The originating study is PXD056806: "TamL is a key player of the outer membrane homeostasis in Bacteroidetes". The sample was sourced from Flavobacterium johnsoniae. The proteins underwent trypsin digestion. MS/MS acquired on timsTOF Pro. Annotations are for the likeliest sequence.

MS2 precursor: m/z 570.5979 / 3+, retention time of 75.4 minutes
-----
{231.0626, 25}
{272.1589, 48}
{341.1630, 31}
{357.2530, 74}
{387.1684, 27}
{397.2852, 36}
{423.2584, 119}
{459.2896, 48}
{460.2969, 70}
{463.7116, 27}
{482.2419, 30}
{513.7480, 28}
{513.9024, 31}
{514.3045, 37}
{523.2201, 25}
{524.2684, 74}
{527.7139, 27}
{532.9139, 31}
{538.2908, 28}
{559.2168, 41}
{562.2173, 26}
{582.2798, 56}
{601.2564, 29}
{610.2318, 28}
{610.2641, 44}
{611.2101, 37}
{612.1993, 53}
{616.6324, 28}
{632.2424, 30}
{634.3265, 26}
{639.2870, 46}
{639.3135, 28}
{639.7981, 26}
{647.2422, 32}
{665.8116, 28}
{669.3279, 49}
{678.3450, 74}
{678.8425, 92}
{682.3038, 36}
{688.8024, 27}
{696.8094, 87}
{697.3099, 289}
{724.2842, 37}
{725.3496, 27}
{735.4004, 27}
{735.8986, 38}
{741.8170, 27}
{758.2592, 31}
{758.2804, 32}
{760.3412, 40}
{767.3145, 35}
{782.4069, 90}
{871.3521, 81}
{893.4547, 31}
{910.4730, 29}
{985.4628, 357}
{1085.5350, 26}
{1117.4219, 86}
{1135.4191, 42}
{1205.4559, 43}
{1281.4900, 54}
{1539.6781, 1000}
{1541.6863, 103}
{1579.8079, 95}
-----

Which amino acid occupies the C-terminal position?
Lysine (K).

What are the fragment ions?
y12+ 1539.6781, y3+ 423.2584, y6+ 782.4069, y11++ 696.8094, y8++ 524.2684, y5+ 669.3279, y10++ 639.2870, y7-NH3+ 893.4547, y7+ 910.4730, y4+ 538.2908, int(LMDY) 523.2201

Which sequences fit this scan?
GLFDDDHQLMDYLK
Posterior probability: 99%
Competing matches: nothing close

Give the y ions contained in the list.
y3, y4, y5, y6, y7, y8, y10, y11 and y12.

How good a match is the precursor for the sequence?
The m/z calculates to 570.5995, so the error is -2.8 ppm.